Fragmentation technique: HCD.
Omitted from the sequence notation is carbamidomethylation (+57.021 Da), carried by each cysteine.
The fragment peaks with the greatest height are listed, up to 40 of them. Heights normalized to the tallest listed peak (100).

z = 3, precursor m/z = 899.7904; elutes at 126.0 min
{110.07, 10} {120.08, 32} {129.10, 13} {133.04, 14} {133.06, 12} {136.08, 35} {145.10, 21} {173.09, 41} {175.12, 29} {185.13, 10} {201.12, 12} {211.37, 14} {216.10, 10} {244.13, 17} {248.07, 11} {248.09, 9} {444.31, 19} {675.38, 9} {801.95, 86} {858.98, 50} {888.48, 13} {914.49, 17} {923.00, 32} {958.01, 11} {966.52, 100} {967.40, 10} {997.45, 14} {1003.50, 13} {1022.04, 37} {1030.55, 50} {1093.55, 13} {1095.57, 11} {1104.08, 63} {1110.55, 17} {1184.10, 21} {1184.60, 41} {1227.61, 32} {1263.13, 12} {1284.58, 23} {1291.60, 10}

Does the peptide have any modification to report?
None to report.

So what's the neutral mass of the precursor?
In daltons, 2696.349, from (m/z − 1.00728) × 3.

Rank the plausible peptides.
1. TAASCFQSQNPGVSTVVLGAYDLRR | firm, 99%

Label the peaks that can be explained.
m/z 966.52: y18++
m/z 801.95: y15++
m/z 1104.08: y20++
m/z 858.98: y16++
m/z 1030.55: y19++
m/z 173.09: b2
m/z 1184.60: y21++ M+1
m/z 1022.04: y19-NH3++
m/z 136.08: imm Y
m/z 1227.61: y22++
m/z 923.00: y17++
m/z 120.08: imm F
m/z 175.12: y1
m/z 1184.10: y21++
m/z 145.10: a2
m/z 444.31: y3
m/z 244.13: b3
m/z 914.49: y17-NH3++
m/z 133.04: imm C(cam)
m/z 1263.13: y23++
m/z 201.12: internal TV
m/z 248.07: internal SC
m/z 1095.57: y20-NH3++
m/z 958.01: y18-NH3++
m/z 216.10: internal QS
m/z 675.38: y12++